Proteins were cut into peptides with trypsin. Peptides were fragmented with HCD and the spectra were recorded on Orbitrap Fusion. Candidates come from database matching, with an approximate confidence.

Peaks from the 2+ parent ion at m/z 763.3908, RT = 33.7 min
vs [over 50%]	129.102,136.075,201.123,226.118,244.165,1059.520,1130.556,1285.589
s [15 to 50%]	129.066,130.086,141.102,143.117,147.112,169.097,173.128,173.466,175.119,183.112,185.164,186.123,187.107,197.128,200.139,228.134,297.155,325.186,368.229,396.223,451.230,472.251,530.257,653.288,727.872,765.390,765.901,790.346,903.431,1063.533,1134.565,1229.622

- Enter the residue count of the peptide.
  It has 14 residues.

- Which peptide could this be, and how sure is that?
  APQVAGVIHSDFER
Confidence: 0.99

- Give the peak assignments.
  y1 +R = 175.119, y3 +FE = 451.230, y5 +SD = 653.288, y6 +H = 790.346, y7 +I = 903.431, y9 +GV = 1059.520, y10 +A = 1130.556, y11 +V = 1229.622, y13^2 +PQ = 727.872, b2 +AP = 169.097, b3 +Q = 297.155, b4 +V = 396.223, b10-NH3^2 = 472.251, a2 = 141.102, a4 = 368.229, int(VAG) = 228.134, int(PQV) = 325.186

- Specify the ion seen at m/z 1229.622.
  That peak, m/z 1229.622, is y11: the last 11 residues (VAGVIHSDFER), charge 1+.

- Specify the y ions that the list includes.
  y1, y3, y5, y6, y7, y9, y10, y11 and y13.

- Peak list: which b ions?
  b2, b3 and b4.

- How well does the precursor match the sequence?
  With a calculated m/z of 763.3915, the error comes to -0.9 ppm.